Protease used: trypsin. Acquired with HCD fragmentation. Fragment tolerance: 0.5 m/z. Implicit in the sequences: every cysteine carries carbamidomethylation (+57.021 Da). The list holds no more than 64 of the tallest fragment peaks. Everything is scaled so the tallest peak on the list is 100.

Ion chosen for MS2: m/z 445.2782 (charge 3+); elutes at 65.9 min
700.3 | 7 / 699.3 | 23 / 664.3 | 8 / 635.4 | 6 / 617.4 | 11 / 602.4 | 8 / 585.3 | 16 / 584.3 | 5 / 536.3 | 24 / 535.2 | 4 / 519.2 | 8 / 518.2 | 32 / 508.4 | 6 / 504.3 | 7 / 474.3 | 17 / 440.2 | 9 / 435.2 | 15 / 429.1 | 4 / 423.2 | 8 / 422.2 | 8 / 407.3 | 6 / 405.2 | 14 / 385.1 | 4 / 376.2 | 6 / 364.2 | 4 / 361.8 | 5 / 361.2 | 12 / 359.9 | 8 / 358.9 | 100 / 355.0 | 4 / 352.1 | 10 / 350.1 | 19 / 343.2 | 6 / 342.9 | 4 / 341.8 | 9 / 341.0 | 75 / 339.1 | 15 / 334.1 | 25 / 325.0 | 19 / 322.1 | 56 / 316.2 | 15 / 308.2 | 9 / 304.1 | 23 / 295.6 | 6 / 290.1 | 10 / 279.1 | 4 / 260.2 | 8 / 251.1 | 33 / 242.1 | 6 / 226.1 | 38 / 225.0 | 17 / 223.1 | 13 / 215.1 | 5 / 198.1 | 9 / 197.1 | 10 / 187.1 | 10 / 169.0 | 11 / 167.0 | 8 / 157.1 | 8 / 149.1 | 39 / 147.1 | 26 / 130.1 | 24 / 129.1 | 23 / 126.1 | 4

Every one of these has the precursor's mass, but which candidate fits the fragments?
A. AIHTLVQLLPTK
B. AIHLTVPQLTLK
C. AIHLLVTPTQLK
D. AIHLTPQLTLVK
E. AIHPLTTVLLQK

Option B: AIHLTVPQLTLK. Matches among the b and y ions: 7 for A, 12 for B, 7 for C, 5 for D and 4 for E.

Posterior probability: 99%
Peaks accounted for: b3 = 322.1, b5-H2O = 518.2, y1 = 147.1, b5 = 536.3, y6 = 699.3, b3-H2O = 304.1, y6^2 = 350.1, y4 = 474.3, y5-NH3 or b11-H2O^2 = 585.3, b4 = 435.2, y3 = 361.2, b6-H2O = 617.4, y2 = 260.2, y5 = 602.4, a2 = 157.1, b5-H2O+i = 519.2, y6+i = 700.3, y3-H2O = 343.2, y2-H2O = 242.1, b6 = 635.4, y5-H2O = 584.3